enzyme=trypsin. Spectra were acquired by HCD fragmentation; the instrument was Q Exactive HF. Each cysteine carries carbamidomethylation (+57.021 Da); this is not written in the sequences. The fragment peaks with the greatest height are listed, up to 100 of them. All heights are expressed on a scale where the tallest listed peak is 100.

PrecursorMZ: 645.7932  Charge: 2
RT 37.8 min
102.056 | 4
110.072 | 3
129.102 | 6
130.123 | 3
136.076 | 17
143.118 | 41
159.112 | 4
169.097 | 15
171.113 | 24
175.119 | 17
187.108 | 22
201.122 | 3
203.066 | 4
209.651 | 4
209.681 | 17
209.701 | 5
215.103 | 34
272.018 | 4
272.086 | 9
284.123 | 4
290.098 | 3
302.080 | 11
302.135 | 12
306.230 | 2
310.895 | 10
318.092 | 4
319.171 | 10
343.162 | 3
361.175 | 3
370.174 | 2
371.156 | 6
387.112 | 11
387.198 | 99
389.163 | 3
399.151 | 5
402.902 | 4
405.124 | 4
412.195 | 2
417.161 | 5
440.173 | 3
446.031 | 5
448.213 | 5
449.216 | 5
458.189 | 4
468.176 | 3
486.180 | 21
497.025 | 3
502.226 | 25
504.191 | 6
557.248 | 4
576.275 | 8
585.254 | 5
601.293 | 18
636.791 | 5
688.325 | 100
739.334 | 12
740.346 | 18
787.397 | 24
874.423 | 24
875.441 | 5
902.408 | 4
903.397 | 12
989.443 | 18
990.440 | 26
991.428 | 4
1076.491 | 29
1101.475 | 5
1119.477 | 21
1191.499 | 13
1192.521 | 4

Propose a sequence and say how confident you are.
1. VDSDSVSVDPDR [very high, 99%]

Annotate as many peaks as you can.
175.12 y1; 187.11 a2; 203.07 int. DS; 215.10 b2; 272.09 int. SDS-H2O; 284.12 b3-H2O; 290.10 int. SDS; 302.14 b3; 318.09 int. DSD; 370.17 y3-NH3; 387.20 y3; 389.16 a4; 399.15 b4-H2O; 405.12 int. DSDS; 417.16 b4; 486.18 b5-H2O; 502.23 y4; 504.19 b5; 585.25 b6-H2O; 601.29 y5; 636.79 parent-H2O++; 688.33 y6; 787.40 y7; 874.42 y8; 989.44 y9; 1076.49 y10; 1191.50 y11

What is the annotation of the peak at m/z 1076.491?
The identity of the m/z 1076.491 peak is y10: the last 10 residues (SDSVSVDPDR), charge 1+.